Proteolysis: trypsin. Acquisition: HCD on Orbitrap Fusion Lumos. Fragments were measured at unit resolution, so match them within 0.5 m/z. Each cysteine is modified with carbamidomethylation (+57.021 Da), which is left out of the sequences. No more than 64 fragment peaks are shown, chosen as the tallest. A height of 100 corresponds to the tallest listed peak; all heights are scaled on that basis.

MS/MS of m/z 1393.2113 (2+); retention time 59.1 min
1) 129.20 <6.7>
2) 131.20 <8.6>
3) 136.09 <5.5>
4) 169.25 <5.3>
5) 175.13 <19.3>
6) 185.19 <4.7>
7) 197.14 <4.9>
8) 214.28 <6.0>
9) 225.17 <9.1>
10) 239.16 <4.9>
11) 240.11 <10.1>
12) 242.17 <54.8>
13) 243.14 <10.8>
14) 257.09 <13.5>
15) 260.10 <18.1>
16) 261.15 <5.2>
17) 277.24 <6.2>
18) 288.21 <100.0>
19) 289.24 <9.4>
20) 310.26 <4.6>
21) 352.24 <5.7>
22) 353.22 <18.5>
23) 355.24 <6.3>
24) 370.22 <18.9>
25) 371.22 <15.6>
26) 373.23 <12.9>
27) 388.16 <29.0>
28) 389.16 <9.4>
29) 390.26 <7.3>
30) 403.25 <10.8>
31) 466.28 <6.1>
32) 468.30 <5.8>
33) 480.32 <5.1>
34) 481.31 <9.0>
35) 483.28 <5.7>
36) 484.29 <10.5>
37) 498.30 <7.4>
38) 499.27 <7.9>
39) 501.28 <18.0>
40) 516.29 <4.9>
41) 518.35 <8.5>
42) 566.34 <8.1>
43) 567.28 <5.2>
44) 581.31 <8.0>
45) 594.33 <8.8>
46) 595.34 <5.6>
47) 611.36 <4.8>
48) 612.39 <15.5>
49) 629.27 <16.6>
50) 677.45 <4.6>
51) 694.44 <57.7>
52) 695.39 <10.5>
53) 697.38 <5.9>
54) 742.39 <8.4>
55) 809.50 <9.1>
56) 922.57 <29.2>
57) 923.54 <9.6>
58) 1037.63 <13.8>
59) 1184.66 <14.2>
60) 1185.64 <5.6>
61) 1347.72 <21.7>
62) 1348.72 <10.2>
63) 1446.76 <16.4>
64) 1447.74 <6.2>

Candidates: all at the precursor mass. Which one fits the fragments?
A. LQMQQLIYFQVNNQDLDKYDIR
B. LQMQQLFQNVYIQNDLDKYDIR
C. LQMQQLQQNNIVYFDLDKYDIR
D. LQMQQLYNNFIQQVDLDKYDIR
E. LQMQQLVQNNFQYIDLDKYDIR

The peptide is LQMQQLQQNNIVYFDLDKYDIR (C). Match counts for b and y ions: 14 for A, 13 for B, 16 for C, 13 for D and 13 for E.

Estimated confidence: high, 90%
Fragment ions:
175.13: y1 +R
288.21: y2 +I
403.25: y3 +D
566.34: y4 +Y
694.44: y5 +K
809.50: y6 +D
922.57: y7 +L
1037.63: y8 +D
1184.66: y9 +F
1347.72: y10 +Y
1446.76: y11 +V
242.17: b2 +LQ
373.23: b3 +M
501.28: b4 +Q
629.27: b5 +Q
742.39: b6 +L
677.45: y5-NH3
225.17: b2-NH3
355.24: b3-H2O
483.28: b4-H2O
484.29: b4-NH3
611.36: b5-H2O
612.39: b5-NH3
214.28: a2
136.09: Y immonium
695.39: y5 iso1
923.54: y7 iso1
1185.64: y9 iso1
1348.72: y10 iso1
1447.74: y11 iso1